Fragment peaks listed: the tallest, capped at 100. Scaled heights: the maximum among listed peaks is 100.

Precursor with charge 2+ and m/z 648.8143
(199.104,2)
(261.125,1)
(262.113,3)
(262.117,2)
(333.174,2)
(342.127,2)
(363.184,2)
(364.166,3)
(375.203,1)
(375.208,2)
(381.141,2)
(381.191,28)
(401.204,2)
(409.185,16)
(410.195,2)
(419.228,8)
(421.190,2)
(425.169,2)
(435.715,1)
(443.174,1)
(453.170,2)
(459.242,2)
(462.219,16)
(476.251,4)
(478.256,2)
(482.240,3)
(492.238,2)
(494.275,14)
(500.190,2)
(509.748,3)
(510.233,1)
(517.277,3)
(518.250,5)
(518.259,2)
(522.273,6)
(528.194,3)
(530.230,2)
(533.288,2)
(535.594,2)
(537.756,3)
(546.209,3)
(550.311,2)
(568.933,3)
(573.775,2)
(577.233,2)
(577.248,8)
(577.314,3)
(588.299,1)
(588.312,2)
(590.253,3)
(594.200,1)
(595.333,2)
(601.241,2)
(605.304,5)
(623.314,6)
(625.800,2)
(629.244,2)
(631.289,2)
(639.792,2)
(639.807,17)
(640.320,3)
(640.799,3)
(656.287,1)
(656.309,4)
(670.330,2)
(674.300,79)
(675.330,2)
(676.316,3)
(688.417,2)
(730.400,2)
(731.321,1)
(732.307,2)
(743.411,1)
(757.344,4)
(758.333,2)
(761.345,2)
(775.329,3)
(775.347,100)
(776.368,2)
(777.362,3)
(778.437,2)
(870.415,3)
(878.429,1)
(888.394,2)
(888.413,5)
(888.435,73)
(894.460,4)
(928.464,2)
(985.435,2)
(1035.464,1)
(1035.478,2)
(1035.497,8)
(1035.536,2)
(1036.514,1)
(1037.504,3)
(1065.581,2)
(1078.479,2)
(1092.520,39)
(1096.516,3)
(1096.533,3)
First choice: GFGFITPDEGEK, probability 0.99
Monoisotopic mass: 1295.6034 Da; Intensity explained: 75%; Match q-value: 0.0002; From protein: CSD domain-containing protein (NEF87_000278, A0ABY6HNC1); Taxon: Candidatus Lokiarchaeum; Neutral mass: 1295.614 Da; Order not fixed by the main ion series: G1-F2, G10-K12
Ions assigned: y3 = 333.17 | y4 = 462.22 | y5 = 577.25 | y6 = 674.30 | y7 = 775.35 | y8 = 888.44 | y9 = 1035.50 | y9 2+ = 518.25 | y10 = 1092.52 | b3 = 262.12 | b4 = 409.19 | b5 = 522.27 | b6 = 623.31 | y6-H2O = 656.29 | y7-H2O = 757.34 | y7-NH3 = 758.33 | y8-H2O = 870.42 | y8-H2O 2+ = 435.72 | y9-NH3 2+ = 509.75 | y10-H2O 2+ = 537.76 | b6-H2O = 605.30 | a4 = 381.19 | a5 = 494.28 | prec-H2O 2+ = 639.81 | internal-PDE = 342.13 | internal-GFIT = 419.23 | internal-TPDE = 443.17 | internal-PDEGE = 528.19

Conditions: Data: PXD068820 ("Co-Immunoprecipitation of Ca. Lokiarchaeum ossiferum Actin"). Sampled organism(s): Candidatus Lokiarchaeum ossiferum. Conditions of this sample: material: formaldehyde-crosslinked cell lysate; treatment: IgG beads (control); extract: immunoprecipitation, on-bead digest. Enzyme used for proteolysis: trypsin. The mass spectrometer used for acquisition was timsTOF HT.